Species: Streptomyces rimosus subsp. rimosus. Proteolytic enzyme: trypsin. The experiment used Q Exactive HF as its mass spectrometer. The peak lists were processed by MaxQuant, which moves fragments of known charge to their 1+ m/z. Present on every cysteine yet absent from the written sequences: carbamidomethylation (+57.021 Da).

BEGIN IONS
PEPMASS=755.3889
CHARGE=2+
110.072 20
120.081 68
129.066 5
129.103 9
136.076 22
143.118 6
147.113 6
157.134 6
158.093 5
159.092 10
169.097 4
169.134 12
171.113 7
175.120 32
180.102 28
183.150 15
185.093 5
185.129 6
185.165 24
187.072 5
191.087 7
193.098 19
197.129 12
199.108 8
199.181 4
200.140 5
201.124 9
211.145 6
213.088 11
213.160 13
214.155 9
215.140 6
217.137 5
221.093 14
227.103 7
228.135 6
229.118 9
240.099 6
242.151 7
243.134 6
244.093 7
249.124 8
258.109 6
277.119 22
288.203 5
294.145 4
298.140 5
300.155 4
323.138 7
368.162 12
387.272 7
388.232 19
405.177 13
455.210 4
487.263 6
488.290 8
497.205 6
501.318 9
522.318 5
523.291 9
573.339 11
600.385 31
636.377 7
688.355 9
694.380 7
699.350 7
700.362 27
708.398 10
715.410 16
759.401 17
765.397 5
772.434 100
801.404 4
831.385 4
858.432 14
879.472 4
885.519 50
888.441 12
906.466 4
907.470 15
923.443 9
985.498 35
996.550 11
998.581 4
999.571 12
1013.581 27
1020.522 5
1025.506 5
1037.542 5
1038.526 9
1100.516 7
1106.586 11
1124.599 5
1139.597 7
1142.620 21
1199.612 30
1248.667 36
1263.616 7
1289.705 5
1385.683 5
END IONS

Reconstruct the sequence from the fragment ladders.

At charge 2+, a precursor m/z of 755.3889 gives a neutral mass of 1508.763 Da.

Reading from the C-terminal end, the y series starts at water plus a proton (19.018):
y1 175.120: +156.102 = R
y? 388.232: +213.112 = possibly G + R, or N + V (order not shown)
y? 501.318: +113.086 = L/I
y? 600.385: +99.067 = V
y? 715.410: +115.025 = D
y? 772.434: +57.024 = G
y? 885.519: +113.085 = L/I
y? 1013.581: +128.062 = Q
y? 1142.620: +129.039 = E
From: last y ion; to: whole peptide (MH+); difference: 367.15 = unidentified residues

b series, read from the N-terminus, starting from a proton (1.007):
b2 221.093: +220.086 = possibly G + Y (order not shown)
b3 368.162: +147.069 = F
b4 497.205: +129.043 = E

That gives <220.086>FEQLGDVL<213.112>R; these steps do not settle the rest. L stands for leucine or isoleucine, which have the same mass.

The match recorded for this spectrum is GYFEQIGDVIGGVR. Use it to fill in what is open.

220.086 = GY (calculated 220.085)
213.112 = GGV (calculated 213.111)
The peptide's calculated mass is 1508.762 Da.

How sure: 99%
Peaks accounted for: 120.081 F immonium; 136.076 Y immonium; 158.093 y1-NH3; 175.120 y1; 193.098 a2; 221.093 b2; 228.135 int IGG; 368.162 b3; 388.232 y4; 405.177 int FEQ; 497.205 b4; 501.318 y5; 600.385 y6; 715.410 y7; 772.434 y8; 885.519 y9; 996.550 y10-NH3; 1013.581 y10; 1142.620 y11